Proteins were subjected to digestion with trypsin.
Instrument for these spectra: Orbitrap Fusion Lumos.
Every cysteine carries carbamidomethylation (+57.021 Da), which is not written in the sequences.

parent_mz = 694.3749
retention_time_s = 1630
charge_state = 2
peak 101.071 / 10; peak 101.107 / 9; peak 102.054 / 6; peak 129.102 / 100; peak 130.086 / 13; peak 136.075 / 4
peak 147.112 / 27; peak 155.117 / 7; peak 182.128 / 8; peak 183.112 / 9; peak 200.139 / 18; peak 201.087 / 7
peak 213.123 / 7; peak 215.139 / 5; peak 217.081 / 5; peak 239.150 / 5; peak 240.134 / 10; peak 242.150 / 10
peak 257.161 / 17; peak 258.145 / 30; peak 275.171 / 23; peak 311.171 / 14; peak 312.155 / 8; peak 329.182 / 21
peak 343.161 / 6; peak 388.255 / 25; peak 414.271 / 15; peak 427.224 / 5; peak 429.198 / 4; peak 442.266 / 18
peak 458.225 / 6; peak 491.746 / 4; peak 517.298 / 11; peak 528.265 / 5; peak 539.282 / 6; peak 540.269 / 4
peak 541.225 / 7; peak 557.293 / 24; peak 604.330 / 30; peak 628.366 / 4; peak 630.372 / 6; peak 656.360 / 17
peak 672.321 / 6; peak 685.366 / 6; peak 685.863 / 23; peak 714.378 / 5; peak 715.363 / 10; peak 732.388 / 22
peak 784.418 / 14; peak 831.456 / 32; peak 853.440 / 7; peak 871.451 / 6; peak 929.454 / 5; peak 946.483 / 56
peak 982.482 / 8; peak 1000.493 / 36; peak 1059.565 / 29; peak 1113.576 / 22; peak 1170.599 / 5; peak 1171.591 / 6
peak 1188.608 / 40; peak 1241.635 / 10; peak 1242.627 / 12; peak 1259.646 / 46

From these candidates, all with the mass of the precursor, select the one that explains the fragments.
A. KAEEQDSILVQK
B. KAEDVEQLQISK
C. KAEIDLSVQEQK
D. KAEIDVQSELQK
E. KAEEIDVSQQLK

Result: D, KAEIDVQSELQK.

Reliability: firm
Ion assignments: 101.071 is imm Q, 101.107 is a1, 102.054 is imm E, 129.102 is y1-H2O, 130.086 is y1-NH3, 147.112 is y1, 182.128 is b2-H2O, 183.112 is b2-NH3, 200.139 is b2, 201.087 is internal AE, 217.081 is internal SE, 242.150 is internal LQ, 257.161 is y2-H2O, 258.145 is y2-NH3, 275.171 is y2, 311.171 is b3-H2O, 312.155 is b3-NH3, 329.182 is b3, 343.161 is internal DVQ, 388.255 is y3, 414.271 is a4, 427.224 is b8-H2O²⁺, 429.198 is internal AEID, 442.266 is b4, 458.225 is internal QSEL, 491.746 is b9-H2O²⁺, 517.298 is y4, 539.282 is b5-H2O, 540.269 is b5-NH3, 557.293 is b5, 604.330 is y5, 628.366 is a6, 656.360 is b6, 685.366 is p-H2O²⁺, 685.863 is p-NH3²⁺, 714.378 is y6-H2O, 715.363 is y6-NH3, 732.388 is y6, 784.418 is b7, 831.456 is y7, 853.440 is b8-H2O, 871.451 is b8, 929.454 is y8-NH3, 946.483 is y8, 982.482 is b9-H2O, 1000.493 is b9, 1059.565 is y9, 1113.576 is b10, 1170.599 is y10-H2O, 1171.591 is y10-NH3, 1188.608 is y10, 1241.635 is b11, 1242.627 is y11-NH3, 1259.646 is y11